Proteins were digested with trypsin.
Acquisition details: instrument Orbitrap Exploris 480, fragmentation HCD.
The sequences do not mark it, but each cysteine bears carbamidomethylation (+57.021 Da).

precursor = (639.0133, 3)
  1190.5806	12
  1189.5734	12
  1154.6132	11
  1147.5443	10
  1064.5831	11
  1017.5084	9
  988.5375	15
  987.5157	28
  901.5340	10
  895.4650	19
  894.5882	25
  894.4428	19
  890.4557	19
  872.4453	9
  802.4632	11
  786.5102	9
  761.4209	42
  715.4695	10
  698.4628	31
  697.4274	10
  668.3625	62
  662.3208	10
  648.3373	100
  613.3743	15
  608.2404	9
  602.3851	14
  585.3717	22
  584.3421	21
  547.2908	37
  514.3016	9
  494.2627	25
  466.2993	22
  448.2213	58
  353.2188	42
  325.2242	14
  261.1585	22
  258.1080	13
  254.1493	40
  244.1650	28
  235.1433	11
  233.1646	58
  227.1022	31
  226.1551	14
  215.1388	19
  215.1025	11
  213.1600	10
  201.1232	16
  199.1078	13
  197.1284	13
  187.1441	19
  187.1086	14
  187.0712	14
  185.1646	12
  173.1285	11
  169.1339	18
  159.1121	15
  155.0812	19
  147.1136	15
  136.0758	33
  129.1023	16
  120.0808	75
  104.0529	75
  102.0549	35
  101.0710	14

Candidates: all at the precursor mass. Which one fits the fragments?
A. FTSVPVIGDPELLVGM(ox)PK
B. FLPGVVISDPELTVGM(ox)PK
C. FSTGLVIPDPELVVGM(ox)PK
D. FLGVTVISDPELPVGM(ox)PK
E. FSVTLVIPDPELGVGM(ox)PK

Option B. Matched fragment ions of the b and y series: 4 for A, 14 for B, 4 for C, 5 for D and 4 for E.

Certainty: 99%
Peak identities: E immonium 102.0549; M immonium 104.0529; F immonium 120.0808; y1-H2O 129.1023; y1 147.1136; internal PG 155.0812; internal IS-CO 173.1285; internal VI-CO 185.1646; internal LT-CO 187.1441; internal LT-H2O 197.1284; internal PE-CO 199.1078; internal IS 201.1232; internal VI 213.1600; internal LT 215.1388; y2-H2O 226.1551; internal PE 227.1022; a2 233.1646; y2 244.1650; internal PGV 254.1493; b2 261.1585; internal PGVV 353.2188; y4 448.2213; internal PGVVI 466.2993; y9++ 494.2627; b5 514.3016; y5 547.2908; y6-CH4SO 584.3421; a6 585.3717; b6 613.3743; y6 648.3373; y7-CH4SO 697.4274; y7 761.4209; y8-H2O 872.4453; y8 890.4557; y9 987.5157; b11 1154.6132; y11 1189.5734; y11 isotope 1190.5806